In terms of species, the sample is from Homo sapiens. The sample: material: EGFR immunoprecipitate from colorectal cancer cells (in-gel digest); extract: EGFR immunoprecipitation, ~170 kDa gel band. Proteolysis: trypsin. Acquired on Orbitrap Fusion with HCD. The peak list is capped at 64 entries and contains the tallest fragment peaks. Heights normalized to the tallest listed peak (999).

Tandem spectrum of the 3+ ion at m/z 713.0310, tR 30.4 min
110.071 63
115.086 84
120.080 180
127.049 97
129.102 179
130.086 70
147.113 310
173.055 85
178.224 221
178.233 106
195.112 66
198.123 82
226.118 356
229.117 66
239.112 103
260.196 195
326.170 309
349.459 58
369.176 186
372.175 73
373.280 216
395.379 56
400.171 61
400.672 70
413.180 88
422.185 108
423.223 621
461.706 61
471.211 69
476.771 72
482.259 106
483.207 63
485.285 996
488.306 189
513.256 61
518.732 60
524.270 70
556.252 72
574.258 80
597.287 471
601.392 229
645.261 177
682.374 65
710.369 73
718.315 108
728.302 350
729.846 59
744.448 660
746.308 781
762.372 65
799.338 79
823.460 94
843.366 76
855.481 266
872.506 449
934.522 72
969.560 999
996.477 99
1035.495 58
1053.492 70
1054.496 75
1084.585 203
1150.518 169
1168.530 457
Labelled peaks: 147.113 = y1 +K, 260.196 = y2 +L, 373.280 = y3 +I, 488.306 = y4 +D, 601.392 = y5 +L, 744.448 = y6 +E(+14.02), 872.506 = y7 +Q, 969.560 = y8 +P, 485.285 = y8 2+, 1084.585 = y9 +D, 173.055 = b2 +GD, 645.261 = b6, 746.308 = b7 +T, 843.366 = b8 +P, 422.185 = b8 2+, 1053.492 = b10 +PL, 1168.530 = b11 +D, 129.102 = y1-H2O, 130.086 = y1-NH3, 855.481 = y7-NH3, 476.771 = y8-NH3 2+, 728.302 = b7-H2O, 413.180 = b8-H2O 2+, 461.706 = b9-H2O 2+, 1035.495 = b10-H2O, 1150.518 = b11-H2O, 718.315 = a7, 195.112 = int(PP), 198.123 = int(PQ-CO), 226.118 = int(PQ), 229.117 = int(LD), 239.112 = int(TH), 326.170 = int(PLD), 369.176 = int(PQE(+14.02)), 372.175 = int(E(+14.02)LD), 423.223 = int(PPLD), 482.259 = int(PQE(+14.02)L), 597.287 = int(PQE(+14.02)LD), 710.369 = int(PQE(+14.02)LDI), 110.071 = imm(H), 120.080 = imm(F), 1054.496 = b10 13C
Peptide: GDSFTHTPPLDPQE(+14.02)LDILK 0.90
Precursor error: -1.3 ppm | Intensity explained: 86% | Source protein: Epidermal growth factor receptor (EGFR, P00533) | Taxon: Homo sapiens